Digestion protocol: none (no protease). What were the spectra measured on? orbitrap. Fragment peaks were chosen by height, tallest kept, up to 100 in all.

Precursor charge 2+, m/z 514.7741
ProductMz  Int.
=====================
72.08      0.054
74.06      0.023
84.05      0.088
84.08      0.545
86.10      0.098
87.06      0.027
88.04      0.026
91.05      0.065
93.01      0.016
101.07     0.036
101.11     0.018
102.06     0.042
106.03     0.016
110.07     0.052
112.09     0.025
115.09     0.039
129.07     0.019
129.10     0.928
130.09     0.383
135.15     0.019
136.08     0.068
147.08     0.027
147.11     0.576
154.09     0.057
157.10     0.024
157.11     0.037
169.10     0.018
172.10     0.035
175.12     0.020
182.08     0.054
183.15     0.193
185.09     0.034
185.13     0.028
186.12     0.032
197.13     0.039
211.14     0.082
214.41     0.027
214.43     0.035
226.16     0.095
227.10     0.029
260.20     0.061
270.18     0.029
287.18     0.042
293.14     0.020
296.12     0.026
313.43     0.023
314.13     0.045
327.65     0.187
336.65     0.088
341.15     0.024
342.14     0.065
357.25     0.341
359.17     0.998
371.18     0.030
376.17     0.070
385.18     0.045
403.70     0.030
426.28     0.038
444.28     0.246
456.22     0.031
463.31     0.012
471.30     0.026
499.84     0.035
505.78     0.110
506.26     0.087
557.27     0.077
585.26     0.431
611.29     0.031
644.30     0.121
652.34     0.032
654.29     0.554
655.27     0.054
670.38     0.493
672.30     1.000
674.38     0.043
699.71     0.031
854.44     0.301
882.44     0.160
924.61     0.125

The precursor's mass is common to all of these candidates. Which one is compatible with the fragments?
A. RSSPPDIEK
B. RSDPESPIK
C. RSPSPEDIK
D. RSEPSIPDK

B: RSDPESPIK.

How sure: very high, 99%
Ion assignments: 672.30 is b6 | 359.17 is b3 | 129.10 is y1-H2O | 147.11 is y1 | 654.29 is b6-H2O | 84.08 is imm K-NH3 | 670.38 is y6 | 585.26 is b5 | 130.09 is y1-NH3 | 357.25 is y3 | 854.44 is a8 | 444.28 is y4 | 183.15 is internal-PI-CO | 327.65 is b6-H2O(2+) | 882.44 is b8 | 644.30 is a6 | 86.10 is imm L/I | 84.05 is imm E-H2O | 336.65 is b6(2+) | 506.26 is p-NH3(2+) | 211.14 is internal-PI | 557.27 is a5 | 376.17 is b7-H2O(2+) | 342.14 is b3-NH3 | 260.20 is y2 | 655.27 is b6-NH3 | 385.18 is b7(2+) | 314.13 is internal-PES | 102.06 is imm E | 426.28 is y4-H2O | 185.09 is internal-SP | 456.22 is b4 | 227.10 is internal-PE | 88.04 is imm D | 112.09 is imm R-NH3 | 157.10 is internal-SP-CO | 341.15 is b3-H2O | 293.14 is b5(2+) | 101.11 is imm K